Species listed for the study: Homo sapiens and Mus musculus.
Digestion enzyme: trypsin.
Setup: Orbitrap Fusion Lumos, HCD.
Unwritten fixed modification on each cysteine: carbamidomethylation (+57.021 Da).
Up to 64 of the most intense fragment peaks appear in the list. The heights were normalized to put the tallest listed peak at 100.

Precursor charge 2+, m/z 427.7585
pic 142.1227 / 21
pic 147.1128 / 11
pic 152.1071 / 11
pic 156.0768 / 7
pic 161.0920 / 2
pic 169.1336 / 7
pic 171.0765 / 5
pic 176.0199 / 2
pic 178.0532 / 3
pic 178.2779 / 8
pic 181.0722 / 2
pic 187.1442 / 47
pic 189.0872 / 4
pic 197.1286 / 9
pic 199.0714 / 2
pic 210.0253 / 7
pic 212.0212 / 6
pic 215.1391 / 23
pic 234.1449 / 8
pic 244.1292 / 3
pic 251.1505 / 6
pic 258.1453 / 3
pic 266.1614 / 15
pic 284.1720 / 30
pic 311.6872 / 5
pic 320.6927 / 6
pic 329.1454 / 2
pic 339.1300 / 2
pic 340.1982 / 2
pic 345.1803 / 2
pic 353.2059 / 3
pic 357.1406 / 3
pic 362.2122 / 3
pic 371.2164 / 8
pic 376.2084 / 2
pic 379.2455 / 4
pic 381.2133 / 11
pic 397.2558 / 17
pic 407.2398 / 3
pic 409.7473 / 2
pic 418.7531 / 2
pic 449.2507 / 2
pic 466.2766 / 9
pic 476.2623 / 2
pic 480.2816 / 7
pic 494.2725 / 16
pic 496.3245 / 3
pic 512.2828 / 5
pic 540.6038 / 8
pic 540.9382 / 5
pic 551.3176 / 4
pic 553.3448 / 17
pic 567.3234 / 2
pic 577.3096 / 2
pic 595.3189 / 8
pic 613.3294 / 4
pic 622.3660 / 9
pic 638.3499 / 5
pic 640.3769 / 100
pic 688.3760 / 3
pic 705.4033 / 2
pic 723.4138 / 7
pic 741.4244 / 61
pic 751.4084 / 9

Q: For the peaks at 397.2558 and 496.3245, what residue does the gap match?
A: A gap of 99.0687 fits valine (V), residue mass 99.0684.

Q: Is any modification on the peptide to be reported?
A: Negative.

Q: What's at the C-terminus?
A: K, lysine.

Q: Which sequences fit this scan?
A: LTSGVLHK
Confidence in the match: very strong

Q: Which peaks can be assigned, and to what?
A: [(640.3769, "y6"), (741.4244, "y7"), (187.1442, "a2"), (284.1720, "y2"), (215.1391, "b2"), (553.3448, "y5"), (397.2558, "y3"), (266.1614, "y2-H2O"), (147.1128, "y1"), (197.1286, "b2-H2O"), (622.3660, "y6-H2O"), (371.2164, "y7(2+)"), (723.4138, "y7-H2O"), (320.6927, "y6(2+)"), (251.1505, "int. LH"), (311.6872, "y6-H2O(2+)"), (171.0765, "int. TS-H2O"), (189.0872, "int. TS"), (379.2455, "y3-H2O"), (244.1292, "int. SGV"), (496.3245, "y4"), (407.2398, "int. GVLH"), (362.2122, "y7-H2O(2+)"), (418.7531, "p-H2O(2+)"), (161.0920, "int. TS-CO")]
Probable co-eluting peptide: ESSAVFSK (2+), giving y2 234.1449, y3 381.2133, y4 480.2816, y5 551.3176, y6 638.3499